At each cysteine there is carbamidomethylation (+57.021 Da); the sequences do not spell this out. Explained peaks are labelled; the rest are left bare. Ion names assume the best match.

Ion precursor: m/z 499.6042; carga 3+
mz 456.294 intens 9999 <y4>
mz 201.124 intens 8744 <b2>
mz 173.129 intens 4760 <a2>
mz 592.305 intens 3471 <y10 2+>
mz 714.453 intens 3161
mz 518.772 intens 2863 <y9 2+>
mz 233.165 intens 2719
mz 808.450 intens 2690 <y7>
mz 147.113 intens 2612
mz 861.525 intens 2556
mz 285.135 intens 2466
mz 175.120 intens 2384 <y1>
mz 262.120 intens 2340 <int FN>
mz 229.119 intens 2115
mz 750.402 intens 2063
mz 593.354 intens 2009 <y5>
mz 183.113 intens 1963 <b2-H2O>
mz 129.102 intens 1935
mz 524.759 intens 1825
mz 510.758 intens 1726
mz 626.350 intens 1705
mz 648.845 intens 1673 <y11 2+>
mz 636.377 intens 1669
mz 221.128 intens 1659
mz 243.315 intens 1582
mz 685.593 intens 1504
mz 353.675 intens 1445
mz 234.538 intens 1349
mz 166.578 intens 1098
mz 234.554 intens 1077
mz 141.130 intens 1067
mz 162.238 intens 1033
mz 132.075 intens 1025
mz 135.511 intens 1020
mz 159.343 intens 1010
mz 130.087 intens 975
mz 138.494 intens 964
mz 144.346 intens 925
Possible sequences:
- LSLFNNSQHPAIR [high, 99%]
Chemical formula: C66H105N21O19; Intensity explained: 49%; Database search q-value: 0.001; Protein match: SPRY domain-containing protein, putative (PBANKA_1212700, A0A509AQ86); Protein positions: 1873-1885; Protein's organism: Plasmodium berghei; Residues whose order the peaks leave open: L1-S2, S7-Q8, P10-I12

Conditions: Organism of origin: Plasmodium berghei ANKA. Peptides were produced with trypsin as the protease. What were the spectra measured on? Orbitrap Fusion Lumos.